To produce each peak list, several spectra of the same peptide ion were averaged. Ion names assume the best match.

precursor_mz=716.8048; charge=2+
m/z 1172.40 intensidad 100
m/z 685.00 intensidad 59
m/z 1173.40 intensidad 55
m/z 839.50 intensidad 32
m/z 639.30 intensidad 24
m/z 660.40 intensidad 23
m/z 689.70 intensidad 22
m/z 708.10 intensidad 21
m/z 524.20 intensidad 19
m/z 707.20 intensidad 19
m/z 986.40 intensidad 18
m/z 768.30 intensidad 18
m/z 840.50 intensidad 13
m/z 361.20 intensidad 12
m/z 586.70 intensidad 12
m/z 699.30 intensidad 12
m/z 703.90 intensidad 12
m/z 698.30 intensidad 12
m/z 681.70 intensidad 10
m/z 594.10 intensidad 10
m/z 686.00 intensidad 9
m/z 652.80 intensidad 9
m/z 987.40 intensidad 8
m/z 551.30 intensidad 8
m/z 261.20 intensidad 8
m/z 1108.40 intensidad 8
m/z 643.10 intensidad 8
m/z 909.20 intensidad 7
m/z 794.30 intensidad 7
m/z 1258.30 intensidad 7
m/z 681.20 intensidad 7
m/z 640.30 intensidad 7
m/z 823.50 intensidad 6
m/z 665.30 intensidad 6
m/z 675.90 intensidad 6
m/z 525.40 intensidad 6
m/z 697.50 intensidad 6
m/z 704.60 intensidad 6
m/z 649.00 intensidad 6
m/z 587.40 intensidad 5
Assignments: b2 at 261.20; y2 at 361.20; y3 at 524.20; y8++ at 586.70; b4 at 594.10; y4 at 639.30; y4 isotope at 640.30; y9++ at 660.40; b5 at 665.30; p-H2O++ at 708.10; y5 at 768.30; b6 at 794.30; y6 at 839.50; y6 isotope at 840.50; b7 at 909.20; y7 at 986.40; y7 isotope at 987.40; y8 at 1172.40; y8 isotope at 1173.40; b9 at 1258.30
Peptide: IM[Oxidation]WM[Oxidation]AEDYWR (prob. 99%)
PTMs: oxidation on M2 and oxidation on M4; Formula: C65H89N15O18S2; Calculated mass: 1431.5951 Da; Cleavages seen: 9 of 9; Protein match: Sulfide:quinone oxidoreductase, mitochondrial (hmt2, O94284); Location: 211-220

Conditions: The material is from Schizosaccharomyces pombe. Which fragmentation method? CID. MS2 resolution: low (0.5 m/z tolerance).